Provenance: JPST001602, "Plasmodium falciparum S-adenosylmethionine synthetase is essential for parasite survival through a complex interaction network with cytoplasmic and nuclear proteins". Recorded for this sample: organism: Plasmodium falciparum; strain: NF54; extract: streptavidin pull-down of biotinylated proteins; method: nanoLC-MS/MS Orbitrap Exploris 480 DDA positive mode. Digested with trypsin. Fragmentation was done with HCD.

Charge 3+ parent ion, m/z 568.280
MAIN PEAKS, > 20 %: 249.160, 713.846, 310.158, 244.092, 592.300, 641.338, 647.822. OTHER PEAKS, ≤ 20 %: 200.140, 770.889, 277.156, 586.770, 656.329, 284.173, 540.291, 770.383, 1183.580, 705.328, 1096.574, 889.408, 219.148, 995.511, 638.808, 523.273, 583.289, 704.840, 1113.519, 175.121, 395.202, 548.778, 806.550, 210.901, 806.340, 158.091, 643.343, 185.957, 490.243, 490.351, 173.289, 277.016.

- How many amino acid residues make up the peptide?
  Its length is 12 residues.

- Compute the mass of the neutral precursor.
  The neutral mass is 1701.818 Da, from (m/z − 1.00728) × 3.

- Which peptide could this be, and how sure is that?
  YLDQSTK(+226.08)TQQHK
Conf.: high

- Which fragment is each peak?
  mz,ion
249.160,a2
713.846,y10(2+)
244.092,int DQ
592.300,y8(2+)
641.338,y5
647.822,y9-NH3(2+)
770.889,y11(2+) M+1
277.156,b2
656.329,y9(2+)
284.173,y2
540.291,y4
770.383,y11(2+)
705.328,y10-NH3(2+)
995.511,y6
583.289,y8-H2O(2+)
704.840,y10-H2O(2+)
395.202,y3-NH3
548.778,y7(2+)

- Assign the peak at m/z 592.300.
  m/z 592.300: y8(2+), the last 8 residues (STKTQQHK), charge 2+.